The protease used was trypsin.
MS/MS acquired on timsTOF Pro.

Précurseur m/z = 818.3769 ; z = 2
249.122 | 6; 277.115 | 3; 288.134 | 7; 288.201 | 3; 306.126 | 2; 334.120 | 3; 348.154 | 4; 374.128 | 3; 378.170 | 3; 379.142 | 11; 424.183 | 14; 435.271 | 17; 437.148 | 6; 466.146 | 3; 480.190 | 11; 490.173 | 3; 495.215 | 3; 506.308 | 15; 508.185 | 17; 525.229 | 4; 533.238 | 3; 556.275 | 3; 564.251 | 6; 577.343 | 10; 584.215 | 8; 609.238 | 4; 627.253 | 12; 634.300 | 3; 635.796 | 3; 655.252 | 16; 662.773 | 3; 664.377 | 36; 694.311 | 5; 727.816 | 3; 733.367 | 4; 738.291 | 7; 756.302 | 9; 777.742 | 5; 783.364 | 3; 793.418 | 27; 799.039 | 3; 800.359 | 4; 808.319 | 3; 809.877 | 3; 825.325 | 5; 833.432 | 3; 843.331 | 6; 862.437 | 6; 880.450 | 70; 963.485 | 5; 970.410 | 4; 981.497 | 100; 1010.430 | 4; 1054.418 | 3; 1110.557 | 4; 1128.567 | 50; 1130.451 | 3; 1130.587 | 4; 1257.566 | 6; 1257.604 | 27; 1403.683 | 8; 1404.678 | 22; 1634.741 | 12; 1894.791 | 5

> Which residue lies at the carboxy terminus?
Arginine, written R.

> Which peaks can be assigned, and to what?
  288.201 y2 +IR
  435.271 y3 +F
  506.308 y4 +A
  577.343 y5 +A
  664.377 y6 +S
  793.418 y7 +E
  880.450 y8 +S
  981.497 y9 +T
  1128.567 y10 +F
  1257.604 y11 +E
  1404.678 y12 +F
  379.142 b3 +AC(cam)F
  508.185 b4 +E
  655.252 b5 +F
  756.302 b6 +T
  843.331 b7 +S
  1130.451 b10 +ESA
  862.437 y8-H2O
  963.485 y9-H2O
  1110.557 y10-H2O
  556.275 y10-NH3²⁺
  490.173 b4-H2O
  738.291 b6-H2O
  825.325 b7-H2O
  480.190 a4
  249.122 internal FT
  277.115 internal FE
  424.183 internal FEF
  437.148 internal C(cam)FE
  525.229 internal FEFT
  584.215 internal C(cam)FEF

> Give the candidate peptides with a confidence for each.
AC(cam)FEFTSESAAFIR [0.99]

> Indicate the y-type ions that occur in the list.
y2, y3, y4, y5, y6, y7, y8, y9, y10, y11 and y12.

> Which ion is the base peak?
The peak at m/z 981.497 comes from y9, that is, the last 9 residues (TSESAAFIR), charge 1+.

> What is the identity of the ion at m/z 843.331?
That peak, m/z 843.331, is b7: the first 7 residues (ACFEFTS), charge 1+.